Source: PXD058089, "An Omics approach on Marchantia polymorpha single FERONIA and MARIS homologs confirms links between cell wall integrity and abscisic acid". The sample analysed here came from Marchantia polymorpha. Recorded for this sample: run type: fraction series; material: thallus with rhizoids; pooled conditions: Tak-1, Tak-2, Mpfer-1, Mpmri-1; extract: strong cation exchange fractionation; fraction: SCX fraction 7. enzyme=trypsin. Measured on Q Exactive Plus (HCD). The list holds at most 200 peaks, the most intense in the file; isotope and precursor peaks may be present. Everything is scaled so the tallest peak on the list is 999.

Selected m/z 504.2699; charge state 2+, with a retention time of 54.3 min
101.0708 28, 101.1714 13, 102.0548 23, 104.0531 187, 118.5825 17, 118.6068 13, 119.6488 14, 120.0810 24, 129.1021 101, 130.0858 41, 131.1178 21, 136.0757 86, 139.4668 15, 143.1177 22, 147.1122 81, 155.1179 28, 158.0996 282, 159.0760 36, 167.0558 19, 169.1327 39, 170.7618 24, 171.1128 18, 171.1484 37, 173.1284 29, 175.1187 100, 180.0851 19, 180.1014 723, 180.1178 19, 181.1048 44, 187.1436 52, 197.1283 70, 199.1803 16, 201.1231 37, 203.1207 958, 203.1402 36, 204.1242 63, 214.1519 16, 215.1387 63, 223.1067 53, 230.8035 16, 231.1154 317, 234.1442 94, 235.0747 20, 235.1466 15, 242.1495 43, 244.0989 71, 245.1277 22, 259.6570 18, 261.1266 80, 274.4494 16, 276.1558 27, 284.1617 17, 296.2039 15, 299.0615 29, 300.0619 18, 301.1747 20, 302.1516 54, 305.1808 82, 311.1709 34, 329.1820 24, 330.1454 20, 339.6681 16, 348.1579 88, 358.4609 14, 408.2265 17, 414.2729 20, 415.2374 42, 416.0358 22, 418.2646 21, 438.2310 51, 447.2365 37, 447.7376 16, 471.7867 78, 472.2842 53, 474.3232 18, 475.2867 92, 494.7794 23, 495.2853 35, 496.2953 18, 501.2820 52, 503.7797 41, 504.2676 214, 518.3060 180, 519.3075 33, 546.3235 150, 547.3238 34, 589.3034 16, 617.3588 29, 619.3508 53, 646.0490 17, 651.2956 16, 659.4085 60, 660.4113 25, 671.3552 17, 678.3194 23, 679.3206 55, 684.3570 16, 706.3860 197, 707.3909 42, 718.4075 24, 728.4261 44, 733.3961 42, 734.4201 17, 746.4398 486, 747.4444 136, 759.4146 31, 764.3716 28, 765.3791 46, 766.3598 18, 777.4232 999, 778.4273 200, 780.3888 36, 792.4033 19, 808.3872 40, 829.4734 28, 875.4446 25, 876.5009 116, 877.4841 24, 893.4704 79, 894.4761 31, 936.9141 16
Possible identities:
- MVASTPFVR, almost certain, 99%
Modifications: none; Calculated mass: 1006.5270 Da; Share of listed intensity explained: 44%; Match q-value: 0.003; Neutral mass: 1006.525 Da; Stretches of unproven order: P6-V8
Assigned peaks: 104.0531 -> immonium M | 120.0810 -> immonium F | 143.1177 -> int. VA-CO | 159.0760 -> int. AS | 171.1128 -> int. VA | 175.1187 -> y1 | 203.1207 -> a2 | 204.1242 -> a2 isotope | 231.1154 -> b2 | 245.1277 -> int. PF | 259.6570 -> y4++ | 301.1747 -> y5-H2O++ | 302.1516 -> b3 | 501.2820 -> y4-NH3 | 504.2676 -> precursor++ | 518.3060 -> y4 | 519.3075 -> y4 isotope | 619.3508 -> y5 | 706.3860 -> y6 | 707.3909 -> y6 isotope | 759.4146 -> y7-H2O | 777.4232 -> y7 | 778.4273 -> y7 isotope | 876.5009 -> y8
Likely interfering peptide: LM[Oxidation]SLAGLASK (2+, m/z 503.78): 147.1122 -> y1 | 234.1442 -> y2 | 261.1266 -> b2 | 305.1808 -> y3 | 348.1579 -> b3 | 418.2646 -> y4 | 475.2867 -> y5 | 546.3235 -> y6 | 589.3034 -> b6 | 659.4085 -> y7 | 746.4398 -> y8 | 893.4704 -> y9